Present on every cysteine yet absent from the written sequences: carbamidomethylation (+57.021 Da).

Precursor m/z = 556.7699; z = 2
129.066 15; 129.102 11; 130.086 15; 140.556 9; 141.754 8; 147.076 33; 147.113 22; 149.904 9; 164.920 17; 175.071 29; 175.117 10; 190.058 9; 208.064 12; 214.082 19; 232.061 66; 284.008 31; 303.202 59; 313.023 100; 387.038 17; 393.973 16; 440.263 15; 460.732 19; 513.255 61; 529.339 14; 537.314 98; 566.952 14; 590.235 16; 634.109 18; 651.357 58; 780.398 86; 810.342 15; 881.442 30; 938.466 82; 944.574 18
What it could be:
1) SSGTENPHGVK (0.99)
Elemental formula: C45H73N15O18 | Calculated monoisotopic mass: 1111.5258 Da | Explained intensity: 62% | Cleavages seen: 9 of 10 | Protein match: Prolyl 3-hydroxylase 1 (P3H1, Q32P28) | Precursor neutral mass: 1111.525 Da
Labelled peaks:
129.102  y1-H2O
130.086  y1-NH3
147.076  a2
147.113  y1
175.071  b2
214.082  b3-H2O
303.202  y3
440.263  y4
460.732  y9-H2O 2+
513.255  y10 2+
537.314  y5
651.357  y6
780.398  y7
810.342  b8
881.442  y8
938.466  y9

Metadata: This one is from Homo sapiens. Fragmentation was carried out by HCD.